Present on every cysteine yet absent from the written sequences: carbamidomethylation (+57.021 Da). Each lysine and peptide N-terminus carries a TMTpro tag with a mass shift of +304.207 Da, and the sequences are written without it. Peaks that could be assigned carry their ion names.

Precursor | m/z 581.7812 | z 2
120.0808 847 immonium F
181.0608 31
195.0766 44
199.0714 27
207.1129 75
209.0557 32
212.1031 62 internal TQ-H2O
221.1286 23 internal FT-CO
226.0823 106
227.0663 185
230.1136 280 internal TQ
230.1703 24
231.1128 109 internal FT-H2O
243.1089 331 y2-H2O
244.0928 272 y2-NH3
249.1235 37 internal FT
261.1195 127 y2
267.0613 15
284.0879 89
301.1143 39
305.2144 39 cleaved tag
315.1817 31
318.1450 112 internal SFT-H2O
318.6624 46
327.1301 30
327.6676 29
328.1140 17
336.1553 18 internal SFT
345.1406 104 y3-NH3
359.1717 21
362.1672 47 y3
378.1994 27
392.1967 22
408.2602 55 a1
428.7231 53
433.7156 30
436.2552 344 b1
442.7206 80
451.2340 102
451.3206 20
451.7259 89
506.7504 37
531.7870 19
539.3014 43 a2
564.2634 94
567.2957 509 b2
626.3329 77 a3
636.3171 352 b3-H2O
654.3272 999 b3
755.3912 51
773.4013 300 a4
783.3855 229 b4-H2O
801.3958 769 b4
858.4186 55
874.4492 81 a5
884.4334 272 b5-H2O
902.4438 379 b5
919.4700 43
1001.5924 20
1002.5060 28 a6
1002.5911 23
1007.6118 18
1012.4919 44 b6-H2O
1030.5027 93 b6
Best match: MMSFTQN
ID confidence: 99%
Chemical formula: C43[13C]7H80N10[15N]2O15S2
Calculated monoisotopic mass: 1161.5483 Da
Mass error: -0.4 ppm
Backbone bonds with an ion: 6 of 6
Measured neutral mass: 1161.548 Da

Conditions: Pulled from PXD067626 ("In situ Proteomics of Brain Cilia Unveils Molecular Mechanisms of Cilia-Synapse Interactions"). Source species: Mus musculus. Proteolysis was carried out with trypsin. These are HCD spectra.